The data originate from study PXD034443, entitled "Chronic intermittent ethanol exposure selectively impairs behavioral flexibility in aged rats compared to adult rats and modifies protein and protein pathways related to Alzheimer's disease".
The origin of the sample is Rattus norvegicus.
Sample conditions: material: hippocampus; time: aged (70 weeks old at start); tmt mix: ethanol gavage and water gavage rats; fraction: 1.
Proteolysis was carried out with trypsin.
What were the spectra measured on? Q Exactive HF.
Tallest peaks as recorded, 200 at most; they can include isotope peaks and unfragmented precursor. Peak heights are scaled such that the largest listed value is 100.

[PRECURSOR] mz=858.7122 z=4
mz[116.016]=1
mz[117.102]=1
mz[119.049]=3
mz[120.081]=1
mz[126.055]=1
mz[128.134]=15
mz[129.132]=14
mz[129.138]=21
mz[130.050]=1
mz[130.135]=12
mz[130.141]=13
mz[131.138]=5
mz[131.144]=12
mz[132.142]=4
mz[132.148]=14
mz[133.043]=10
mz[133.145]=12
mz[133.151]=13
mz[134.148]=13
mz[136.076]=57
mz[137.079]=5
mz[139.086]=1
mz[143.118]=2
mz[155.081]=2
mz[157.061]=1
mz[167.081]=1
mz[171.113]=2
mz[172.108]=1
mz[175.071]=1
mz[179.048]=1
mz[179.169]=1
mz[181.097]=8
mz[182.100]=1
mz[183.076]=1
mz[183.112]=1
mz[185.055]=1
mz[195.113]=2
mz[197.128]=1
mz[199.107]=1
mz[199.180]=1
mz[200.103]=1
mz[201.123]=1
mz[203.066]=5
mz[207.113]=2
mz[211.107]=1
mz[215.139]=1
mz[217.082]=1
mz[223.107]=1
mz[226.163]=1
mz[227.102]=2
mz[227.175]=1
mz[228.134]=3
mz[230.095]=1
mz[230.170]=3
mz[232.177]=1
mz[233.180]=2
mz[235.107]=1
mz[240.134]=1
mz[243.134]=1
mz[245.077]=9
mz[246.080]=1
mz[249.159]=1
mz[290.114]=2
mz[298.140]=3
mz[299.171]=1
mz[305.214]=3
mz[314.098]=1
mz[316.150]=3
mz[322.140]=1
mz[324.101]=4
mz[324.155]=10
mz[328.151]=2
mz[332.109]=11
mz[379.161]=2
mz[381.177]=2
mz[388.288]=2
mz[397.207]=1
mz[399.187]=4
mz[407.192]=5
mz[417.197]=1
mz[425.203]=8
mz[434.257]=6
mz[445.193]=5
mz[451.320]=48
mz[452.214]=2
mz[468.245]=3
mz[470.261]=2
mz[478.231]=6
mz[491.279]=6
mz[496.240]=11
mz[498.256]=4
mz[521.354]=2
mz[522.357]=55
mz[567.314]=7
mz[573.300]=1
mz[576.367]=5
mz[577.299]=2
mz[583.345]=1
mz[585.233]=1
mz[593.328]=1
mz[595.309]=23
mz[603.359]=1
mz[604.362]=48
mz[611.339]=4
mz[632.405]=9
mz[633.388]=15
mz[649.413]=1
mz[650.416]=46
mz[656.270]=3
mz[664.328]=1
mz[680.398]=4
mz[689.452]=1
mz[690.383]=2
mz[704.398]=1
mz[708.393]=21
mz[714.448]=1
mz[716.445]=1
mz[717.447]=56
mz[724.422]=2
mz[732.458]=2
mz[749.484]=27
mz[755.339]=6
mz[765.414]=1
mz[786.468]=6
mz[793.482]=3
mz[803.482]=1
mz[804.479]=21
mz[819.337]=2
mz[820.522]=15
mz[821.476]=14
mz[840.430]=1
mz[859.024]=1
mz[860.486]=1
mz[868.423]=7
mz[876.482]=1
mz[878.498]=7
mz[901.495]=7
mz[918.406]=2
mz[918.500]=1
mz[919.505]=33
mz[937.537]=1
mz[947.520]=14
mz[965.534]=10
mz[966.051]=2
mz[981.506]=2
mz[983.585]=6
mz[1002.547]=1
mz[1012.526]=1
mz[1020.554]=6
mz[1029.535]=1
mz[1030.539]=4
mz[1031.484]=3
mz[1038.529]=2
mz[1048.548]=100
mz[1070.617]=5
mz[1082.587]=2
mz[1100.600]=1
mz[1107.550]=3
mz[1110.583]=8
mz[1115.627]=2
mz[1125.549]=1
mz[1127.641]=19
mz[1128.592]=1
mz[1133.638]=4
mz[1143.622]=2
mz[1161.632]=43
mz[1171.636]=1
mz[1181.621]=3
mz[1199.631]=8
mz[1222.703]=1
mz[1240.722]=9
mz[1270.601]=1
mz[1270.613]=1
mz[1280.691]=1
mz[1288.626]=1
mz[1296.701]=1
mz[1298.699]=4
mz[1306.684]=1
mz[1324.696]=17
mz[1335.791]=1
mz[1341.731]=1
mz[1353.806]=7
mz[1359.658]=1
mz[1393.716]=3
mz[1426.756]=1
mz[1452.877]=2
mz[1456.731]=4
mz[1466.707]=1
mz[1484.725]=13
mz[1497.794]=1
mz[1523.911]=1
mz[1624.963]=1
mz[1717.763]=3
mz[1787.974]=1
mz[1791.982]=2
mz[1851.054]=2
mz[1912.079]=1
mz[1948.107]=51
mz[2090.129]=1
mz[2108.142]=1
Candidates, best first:
1. [+304.2071]-EGILSDEIYC[+57.0215]PPETAVLLGSYAVQAK[+304.2071] | near certain
PTMs: a TMTpro tag on the N-terminus, carbamidomethylation on C10 and a TMTpro tag on K26
Formula: C142[13C]14H249N31[15N]4O48S
Precursor mass error: +0.2 ppm
Bond coverage: 24 of 25
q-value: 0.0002
Protein match: Ezrin (Ezr, P31977)
Observed mass: 3430.820 Da
Peak labels: 128.134 (reporter) | 129.132 (reporter) | 129.138 (reporter) | 130.135 (reporter) | 130.141 (reporter) | 131.138 (reporter) | 131.144 (reporter) | 132.142 (reporter) | 132.148 (reporter) | 133.043 (Imm-C(cam)) | 133.145 (reporter) | 133.151 (reporter) | 134.148 (reporter) | 136.076 (Imm-Y) | 137.079 (Imm-Y+i) | 143.118 (GI-CO internal) | 171.113 (GI internal) | 172.108 (QA-CO internal) | 175.071 (SD-CO internal) | 183.112 (LS-H2O internal) | 185.055 (SD-H2O internal) | 195.113 (PP internal) | 199.107 (PE-CO internal) | 199.180 (IL-CO internal) | 200.103 (QA internal) | 201.123 (LS internal) | 203.066 (SD internal) | 207.113 (YA-CO internal) | 215.139 (EI-CO internal) | 217.082 (DE-CO internal) | 226.163 (y1^2) | 227.102 (PE internal) | 227.175 (IL internal) | 228.134 (VQ internal) | 235.107 (YA internal) | 243.134 (EI internal) | 245.077 (DE internal) | 246.080 (DE internal+i) | 298.140 (LSD-H2O internal) | 299.171 (AVQ internal) | 305.214 (cleaved tag) | 314.098 (SDE-H2O internal) | 316.150 (LSD internal) | 322.140 (SYA internal) | 324.101 (YC[+57.0215] internal) | 324.155 (PPE internal) | 328.151 (PET internal) | 332.109 (SDE internal) | 379.161 (GSYA internal) | 399.187 (PETA internal) | 425.203 (PPET internal) | 434.257 (b1) | 445.193 (LSDE internal) | 451.320 (y1) | 491.279 (b2) | 496.240 (PPETA internal) | 498.256 (PETAV internal) | 522.357 (y2) | 576.367 (a3) | 595.309 (PPETAV internal) | 604.362 (b3) | 611.339 (PETAVL internal) | 632.405 (y3-H2O) | 633.388 (y3-NH3) | 650.416 (y3) | 689.452 (a4) | 717.447 (b4) | 732.458 (y4-NH3) | 749.484 (y4) | 786.468 (b5-H2O) | 804.479 (b5) | 820.522 (y5) | 901.495 (b6-H2O) | 919.505 (b6) | 966.051 (y16-NH3^2) | 983.585 (y6) | 1020.554 (a7) | 1030.539 (b7-H2O) | 1048.548 (b7) | 1070.617 (y7) | 1127.641 (y8) | 1133.638 (a8) | 1143.622 (b8-H2O) | 1161.632 (b8) | 1222.703 (y9-H2O) | 1240.722 (y9) | 1296.701 (a9) | 1306.684 (b9-H2O) | 1324.696 (b9) | 1335.791 (y10-H2O) | 1353.806 (y10) | 1452.877 (y11) | 1456.731 (a10) | 1466.707 (b10-H2O) | 1484.725 (b10) | 1523.911 (y12) | 1624.963 (y13) | 1851.054 (y15) | 1948.107 (y16) | 2090.129 (y17-H2O) | 2108.142 (y17)